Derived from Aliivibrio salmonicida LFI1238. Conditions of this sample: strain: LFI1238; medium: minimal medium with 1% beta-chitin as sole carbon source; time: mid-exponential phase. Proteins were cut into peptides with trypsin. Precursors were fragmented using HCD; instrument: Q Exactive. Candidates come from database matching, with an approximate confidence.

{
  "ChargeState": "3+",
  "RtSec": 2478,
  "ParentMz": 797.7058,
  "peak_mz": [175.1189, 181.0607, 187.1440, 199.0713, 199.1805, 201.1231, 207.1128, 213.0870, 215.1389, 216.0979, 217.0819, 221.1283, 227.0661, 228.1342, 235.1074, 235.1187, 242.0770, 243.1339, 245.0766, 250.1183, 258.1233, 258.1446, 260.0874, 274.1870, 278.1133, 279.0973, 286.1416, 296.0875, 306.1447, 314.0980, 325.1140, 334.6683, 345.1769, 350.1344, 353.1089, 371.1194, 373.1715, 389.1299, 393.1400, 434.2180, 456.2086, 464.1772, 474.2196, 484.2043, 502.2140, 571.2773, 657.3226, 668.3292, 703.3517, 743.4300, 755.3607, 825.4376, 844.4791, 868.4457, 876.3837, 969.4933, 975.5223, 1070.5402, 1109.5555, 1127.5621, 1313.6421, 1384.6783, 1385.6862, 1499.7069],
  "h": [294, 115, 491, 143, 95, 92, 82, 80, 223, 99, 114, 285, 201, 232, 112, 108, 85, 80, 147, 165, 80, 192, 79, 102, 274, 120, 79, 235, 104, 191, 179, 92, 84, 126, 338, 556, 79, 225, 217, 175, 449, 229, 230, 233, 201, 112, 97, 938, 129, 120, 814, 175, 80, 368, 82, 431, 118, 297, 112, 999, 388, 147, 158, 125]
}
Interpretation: EDSGIINYDAWGTTLSPHC(cam)VR (0.99)
Mods: carbamidomethylation on C19; Share of listed intensity explained: 77%; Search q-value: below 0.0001; Protein: Membrane protein, putative phage protein (VSAL_I1921, B6EGM6); Position in protein: 299-319; Protein's organism: Aliivibrio salmonicida; Measured neutral mass: 2390.096 Da
Fragment annotation:
1127.5621,y10
668.3292,y5
755.3607,y6
371.1194,b4-H2O
187.1440,int(TL-CO)
969.4933,y8
1313.6421,y11
868.4457,y7
1070.5402,y9
175.1189,y1
278.1133,int(NY)
484.2043,b5-H2O
228.1342,int(IN)
474.2196,a5
464.1772,int(NYDA)
389.1299,b4
215.1389,int(TL)
393.1400,int(NYD)
502.2140,b5
227.0661,b2-H2O
258.1446,int(SGI)
314.0980,b3-H2O
434.2180,y3
250.1183,int(NY-CO)
1385.6862,y12+i
245.0766,b2
1384.6783,y12
350.1344,int(YDA)
1499.7069,y13
279.0973,int(YD)
217.0819,a2
571.2773,y4
1109.5555,y10-H2O
235.1187,int(PH)
274.1870,y2
657.3226,y11(2+)
201.1231,int(LS)
334.6683,y5(2+)
242.0770,int(DSG-H2O)
258.1233,int(AW)
286.1416,y4(2+)
260.0874,int(DSG)
373.1715,int(DSGI)